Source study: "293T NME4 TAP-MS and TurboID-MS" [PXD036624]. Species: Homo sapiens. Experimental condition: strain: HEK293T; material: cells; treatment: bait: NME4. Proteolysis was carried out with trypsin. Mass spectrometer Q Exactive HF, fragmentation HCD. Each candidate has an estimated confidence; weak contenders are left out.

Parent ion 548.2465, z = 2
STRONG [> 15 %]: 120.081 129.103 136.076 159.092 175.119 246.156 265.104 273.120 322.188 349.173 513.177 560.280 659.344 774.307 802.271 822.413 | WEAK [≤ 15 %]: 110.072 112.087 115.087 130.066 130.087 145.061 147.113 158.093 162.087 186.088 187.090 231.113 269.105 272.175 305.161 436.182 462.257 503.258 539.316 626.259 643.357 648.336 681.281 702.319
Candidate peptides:
- [-17.0265]-QFREDDFR (prob. 0.90)
PTMs: cyclisation to pyroglutamate on the N-terminus | Formula: C48H66N14O16 | Backbone bonds with an ion: 3 of 7 | Source protein: Serine hydroxymethyltransferase, mitochondrial (SHMT2, P34897) | Position in protein: 435-442 | Residues whose order the peaks leave open: Q1-R3, E4-D6
Peak annotations: 175.119 y1, 322.188 y2, 681.281 y5, 774.307 b6, 158.093 y1-NH3, 305.161 y2-NH3, 231.113 a2, 112.087 immonium R-NH3, 120.081 immonium F
Probable co-eluting peptide: MHEDINEEWISDK (3+, m/z 549.24): 147.113 y1, 269.105 b2, 349.173 y3, 462.257 y4, 513.177 b4, 626.259 b5, 648.336 y5